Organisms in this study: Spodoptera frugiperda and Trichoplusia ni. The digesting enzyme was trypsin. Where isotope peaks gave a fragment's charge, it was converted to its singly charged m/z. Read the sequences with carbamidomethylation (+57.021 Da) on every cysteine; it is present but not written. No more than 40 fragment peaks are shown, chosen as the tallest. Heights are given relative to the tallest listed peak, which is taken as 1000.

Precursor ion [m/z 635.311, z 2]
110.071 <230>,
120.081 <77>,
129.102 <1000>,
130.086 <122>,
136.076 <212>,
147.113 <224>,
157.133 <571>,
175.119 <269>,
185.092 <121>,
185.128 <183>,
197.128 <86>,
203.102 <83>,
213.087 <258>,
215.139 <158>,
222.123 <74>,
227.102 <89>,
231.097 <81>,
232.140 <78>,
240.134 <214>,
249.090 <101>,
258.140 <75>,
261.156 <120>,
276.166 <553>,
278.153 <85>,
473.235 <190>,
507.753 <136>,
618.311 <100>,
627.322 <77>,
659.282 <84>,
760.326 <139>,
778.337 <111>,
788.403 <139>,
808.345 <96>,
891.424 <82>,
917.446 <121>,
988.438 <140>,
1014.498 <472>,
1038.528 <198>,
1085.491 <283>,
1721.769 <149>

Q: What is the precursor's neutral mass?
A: Computed: 1268.607 Da. Method: (m/z − 1.00728) × 2.

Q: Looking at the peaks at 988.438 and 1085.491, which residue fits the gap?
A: Taking the difference yields 97.053, in agreement with proline (P), residue mass 97.053.

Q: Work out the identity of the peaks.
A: y1 = 147.113, y2 = 278.153, y5 = 659.282, y6 = 760.326, y8 = 988.438, y9 = 1085.491, b2 = 185.128, y1-H2O = 129.102, y1-NH3 = 130.086, a2 = 157.133, immonium H = 110.071

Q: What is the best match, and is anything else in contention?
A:
  LAPDLTHDEMK (firm)

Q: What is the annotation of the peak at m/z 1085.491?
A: mz=1085.491; ion=y9; description=the last 9 residues (PDLTHDEMK), charge 1+

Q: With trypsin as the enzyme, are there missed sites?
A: No site was missed.

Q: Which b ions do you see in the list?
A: b2.